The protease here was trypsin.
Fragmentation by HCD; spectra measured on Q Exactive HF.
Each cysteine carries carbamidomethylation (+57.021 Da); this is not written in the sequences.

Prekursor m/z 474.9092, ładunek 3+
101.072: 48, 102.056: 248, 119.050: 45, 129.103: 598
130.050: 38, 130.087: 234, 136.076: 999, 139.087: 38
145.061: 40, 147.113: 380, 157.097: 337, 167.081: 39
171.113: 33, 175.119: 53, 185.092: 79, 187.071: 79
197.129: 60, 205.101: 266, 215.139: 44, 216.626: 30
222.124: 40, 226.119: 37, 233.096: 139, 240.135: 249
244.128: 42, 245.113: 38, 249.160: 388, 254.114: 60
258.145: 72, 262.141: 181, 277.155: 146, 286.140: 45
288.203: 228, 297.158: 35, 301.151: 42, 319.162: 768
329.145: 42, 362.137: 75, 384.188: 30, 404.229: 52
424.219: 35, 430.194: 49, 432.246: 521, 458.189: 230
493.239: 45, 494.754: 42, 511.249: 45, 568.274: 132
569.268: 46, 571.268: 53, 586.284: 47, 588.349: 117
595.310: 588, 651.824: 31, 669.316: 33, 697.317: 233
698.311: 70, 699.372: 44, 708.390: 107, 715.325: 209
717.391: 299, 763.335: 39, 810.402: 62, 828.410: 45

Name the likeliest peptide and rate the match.
1. EKPSSGEIYIGDK	high

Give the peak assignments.
mz,ion
102.056,a1
129.103,y1-H2O
130.087,y1-NH3
136.076,imm(Y)
145.061,internal-SG
147.113,y1
157.097,internal-PS-CO
167.081,internal-PS-H2O
171.113,internal-IG
185.092,internal-PS
187.071,internal-GE
216.626,y4++
240.135,b2-H2O
244.128,y2-H2O
245.113,y2-NH3
249.160,internal-IY-CO
258.145,b2
262.141,y2
277.155,internal-IY
286.140,internal-IGD
301.151,y3-H2O
319.162,y3
329.145,internal-PSSG
424.219,b4-H2O
432.246,y4
458.189,internal-PSSGE
511.249,b5-H2O
568.274,b6-H2O
586.284,b6
595.310,y5
697.317,b7-H2O
708.390,y6
715.325,b7
810.402,b8-H2O
828.410,b8